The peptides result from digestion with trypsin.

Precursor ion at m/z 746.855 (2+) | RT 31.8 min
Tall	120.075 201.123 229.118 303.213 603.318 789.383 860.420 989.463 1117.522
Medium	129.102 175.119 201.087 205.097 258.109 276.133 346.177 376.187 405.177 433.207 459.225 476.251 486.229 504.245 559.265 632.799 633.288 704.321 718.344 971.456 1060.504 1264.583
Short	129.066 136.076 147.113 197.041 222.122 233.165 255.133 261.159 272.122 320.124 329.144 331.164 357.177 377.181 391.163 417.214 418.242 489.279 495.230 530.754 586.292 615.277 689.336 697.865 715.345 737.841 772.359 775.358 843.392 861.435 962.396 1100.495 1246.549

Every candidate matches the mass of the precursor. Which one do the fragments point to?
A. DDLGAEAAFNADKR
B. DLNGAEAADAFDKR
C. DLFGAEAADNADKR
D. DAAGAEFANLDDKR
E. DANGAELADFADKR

Selected: C, DLFGAEAADNADKR. Ion matches (b and y): 6 for A, 7 for B, 24 for C, 5 for D and 5 for E.

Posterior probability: 0.99
Assigned peaks:
  129.066 internal GA
  175.119 y1
  201.087 internal AE
  201.123 a2
  205.097 internal FG
  229.118 b2
  233.165 internal LF-CO
  258.109 internal GAE
  261.159 internal LF
  272.122 internal AEA
  276.133 internal FGA
  303.213 y2
  329.144 internal GAEA
  376.187 b3
  405.177 internal FGAE
  418.242 y3
  433.207 b4
  476.251 a5
  486.229 b5-H2O
  489.279 y4
  495.230 y9++
  504.245 b5
  530.754 y10++
  559.265 y11++
  586.292 y5-NH3
  603.318 y5
  615.277 b6-H2O
  632.799 y12++
  633.288 b6
  689.336 y13++
  704.321 b7
  718.344 y6
  737.841 precursor-H2O++
  772.359 y7-NH3
  775.358 b8
  789.383 y7
  843.392 y8-NH3
  860.420 y8
  971.456 y9-H2O
  989.463 y9
  1060.504 y10
  1100.495 y11-NH3
  1117.522 y11
  1264.583 y12